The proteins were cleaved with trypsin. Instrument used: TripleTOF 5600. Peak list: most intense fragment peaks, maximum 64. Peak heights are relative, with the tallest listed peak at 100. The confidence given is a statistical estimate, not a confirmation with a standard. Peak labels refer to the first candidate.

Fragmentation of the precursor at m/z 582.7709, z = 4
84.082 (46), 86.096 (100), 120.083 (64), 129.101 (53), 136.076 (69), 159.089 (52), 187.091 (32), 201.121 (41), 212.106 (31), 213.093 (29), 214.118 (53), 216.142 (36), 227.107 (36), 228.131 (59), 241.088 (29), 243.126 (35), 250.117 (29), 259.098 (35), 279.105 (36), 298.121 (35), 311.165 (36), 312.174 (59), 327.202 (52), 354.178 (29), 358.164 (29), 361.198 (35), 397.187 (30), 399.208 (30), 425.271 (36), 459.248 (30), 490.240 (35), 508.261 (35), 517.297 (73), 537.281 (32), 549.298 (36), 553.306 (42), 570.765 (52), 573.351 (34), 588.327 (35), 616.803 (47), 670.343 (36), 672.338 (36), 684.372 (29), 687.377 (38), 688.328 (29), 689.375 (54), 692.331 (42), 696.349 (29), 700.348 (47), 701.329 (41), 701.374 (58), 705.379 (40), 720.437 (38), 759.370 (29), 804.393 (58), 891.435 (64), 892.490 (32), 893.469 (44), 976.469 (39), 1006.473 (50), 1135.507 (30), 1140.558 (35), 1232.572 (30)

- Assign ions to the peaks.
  {"312.174": "y2", "588.327": "y4", "689.375": "y5", "804.393": "y6", "891.435": "y7", "1006.473": "y8", "1135.507": "y9", "1232.572": "y10", "214.118": "b2", "327.202": "b3", "687.377": "b6", "672.338": "y5-NH3", "670.343": "b6-NH3", "86.096": "imm. L/I", "120.083": "imm. F", "136.076": "imm. Y"}

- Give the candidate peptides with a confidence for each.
  VNIVFNYDMPEDSDTYLHR
Assignment confidence: secure, 99%
Alternatives: nothing close